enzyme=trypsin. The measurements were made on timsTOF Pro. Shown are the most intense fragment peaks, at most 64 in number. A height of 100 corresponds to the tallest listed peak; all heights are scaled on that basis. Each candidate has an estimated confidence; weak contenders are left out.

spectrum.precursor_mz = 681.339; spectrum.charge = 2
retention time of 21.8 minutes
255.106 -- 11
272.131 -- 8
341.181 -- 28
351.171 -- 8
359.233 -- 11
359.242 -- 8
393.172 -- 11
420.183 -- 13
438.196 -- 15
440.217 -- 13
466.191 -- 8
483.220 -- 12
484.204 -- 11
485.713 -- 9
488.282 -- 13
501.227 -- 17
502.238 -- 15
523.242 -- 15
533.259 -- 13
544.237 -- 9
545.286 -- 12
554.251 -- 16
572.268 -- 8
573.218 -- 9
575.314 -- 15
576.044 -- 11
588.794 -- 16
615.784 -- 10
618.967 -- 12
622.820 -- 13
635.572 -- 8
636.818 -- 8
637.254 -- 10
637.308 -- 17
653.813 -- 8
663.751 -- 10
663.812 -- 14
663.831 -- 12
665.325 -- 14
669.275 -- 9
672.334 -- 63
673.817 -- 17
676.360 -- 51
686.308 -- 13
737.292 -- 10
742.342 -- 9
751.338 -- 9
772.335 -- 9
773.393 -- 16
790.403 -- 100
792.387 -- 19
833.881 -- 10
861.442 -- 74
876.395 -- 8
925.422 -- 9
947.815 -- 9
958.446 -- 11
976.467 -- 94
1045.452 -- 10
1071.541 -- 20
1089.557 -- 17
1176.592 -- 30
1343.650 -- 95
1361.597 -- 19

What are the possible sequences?
ANSLDANTSEAIR
Confidence: 0.99
Next best: none

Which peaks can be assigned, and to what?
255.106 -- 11 b3-H2O
272.131 -- 8 unknown
341.181 -- 28 unknown
351.171 -- 8 unknown
359.233 -- 11 unknown
359.242 -- 8 y3
393.172 -- 11 unknown
420.183 -- 13 unknown
438.196 -- 15 unknown
440.217 -- 13 unknown
466.191 -- 8 unknown
483.220 -- 12 b5-H2O
484.204 -- 11 b5-NH3
485.713 -- 9 unknown
488.282 -- 13 y4
501.227 -- 17 b5
502.238 -- 15 unknown
523.242 -- 15 unknown
533.259 -- 13 unknown
544.237 -- 9 unknown
545.286 -- 12 y10²⁺
554.251 -- 16 b6-H2O
572.268 -- 8 b6
573.218 -- 9 unknown
575.314 -- 15 y5
576.044 -- 11 unknown
588.794 -- 16 y11²⁺
615.784 -- 10 unknown
618.967 -- 12 unknown
622.820 -- 13 unknown
635.572 -- 8 unknown
636.818 -- 8 y12-H2O²⁺
637.254 -- 10 unknown
637.308 -- 17 y12-NH3²⁺
653.813 -- 8 unknown
663.751 -- 10 unknown
663.812 -- 14 unknown
663.831 -- 12 unknown
665.325 -- 14 unknown
669.275 -- 9 b7-NH3
672.334 -- 63 precursor-H2O²⁺
673.817 -- 17 unknown
676.360 -- 51 y6
686.308 -- 13 b7
737.292 -- 10 unknown
742.342 -- 9 unknown
751.338 -- 9 unknown
772.335 -- 9 unknown
773.393 -- 16 unknown
790.403 -- 100 y7
792.387 -- 19 unknown
833.881 -- 10 unknown
861.442 -- 74 y8
876.395 -- 8 unknown
925.422 -- 9 unknown
947.815 -- 9 unknown
958.446 -- 11 y9-H2O
976.467 -- 94 y9
1045.452 -- 10 unknown
1071.541 -- 20 y10-H2O
1089.557 -- 17 y10
1176.592 -- 30 y11
1343.650 -- 95 unknown
1361.597 -- 19 unknown

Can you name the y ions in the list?
y3, y4, y5, y6, y7, y8, y9, y10 and y11.

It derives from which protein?
Conserved hypothetical membrane protein (CCNA_01724, A0A0H3C8N5), residues 191 to 203.